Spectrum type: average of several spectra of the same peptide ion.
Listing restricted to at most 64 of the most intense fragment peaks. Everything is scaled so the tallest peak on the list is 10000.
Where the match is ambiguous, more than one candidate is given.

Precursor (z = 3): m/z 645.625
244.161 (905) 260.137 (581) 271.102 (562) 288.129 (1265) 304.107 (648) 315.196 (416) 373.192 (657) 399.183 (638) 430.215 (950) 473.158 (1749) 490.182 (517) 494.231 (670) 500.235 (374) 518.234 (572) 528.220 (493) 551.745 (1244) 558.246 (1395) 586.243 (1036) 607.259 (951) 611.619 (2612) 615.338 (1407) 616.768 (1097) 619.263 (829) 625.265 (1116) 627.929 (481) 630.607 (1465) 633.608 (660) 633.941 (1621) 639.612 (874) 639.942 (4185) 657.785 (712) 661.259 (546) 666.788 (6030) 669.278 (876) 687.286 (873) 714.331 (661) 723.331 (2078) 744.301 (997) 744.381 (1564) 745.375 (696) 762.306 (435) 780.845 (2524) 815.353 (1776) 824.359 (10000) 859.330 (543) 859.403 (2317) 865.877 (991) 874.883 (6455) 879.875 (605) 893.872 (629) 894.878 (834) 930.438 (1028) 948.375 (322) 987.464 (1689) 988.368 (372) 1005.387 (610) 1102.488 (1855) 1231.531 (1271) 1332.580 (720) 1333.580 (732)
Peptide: WTSDLTEDGADEGKDAPK
Estimated probability: 99%
Modifications: none
Calculated mass: 1933.8541 Da
Explained intensity: 73%
Cleavages seen: 16 of 17
Order taken from the database: G13-K14
Labelled peaks: y2 +PK = 244.161, y3 +A = 315.196, y4 +D = 430.215, y6 +GK = 615.338, y7 +E = 744.381, y8 +D = 859.403, y9 +A = 930.438, y10 +G = 987.464, y10^2+ = 494.231, y11 +D = 1102.488, y11^2+ = 551.745, y12 +E = 1231.531, y13 +T = 1332.580, y13^2+ = 666.788, y14^2+ +L = 723.331, y15^2+ +D = 780.845, y16^2+ +S = 824.359, y17^2+ +T = 874.883, b2 +WT = 288.129, b4 +SD = 490.182, b8 = 948.375, b9 +G = 1005.387, b17^2+ = 894.878, y12-H2O^2+ = 607.259, y13-H2O^2+ = 657.785, y14-H2O^2+ = 714.331, y17-H2O^2+ = 865.877, b7-H2O = 815.353, b14-H2O^2+ = 744.301, a2 = 260.137, parent-H2O^3+ = 639.612, parent-NH3^3+ = 639.942, internal TSD = 304.107, y7 isotope = 745.375, y13 isotope = 1333.580

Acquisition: Biological source: Zea mays. Peptides were fragmented with CID.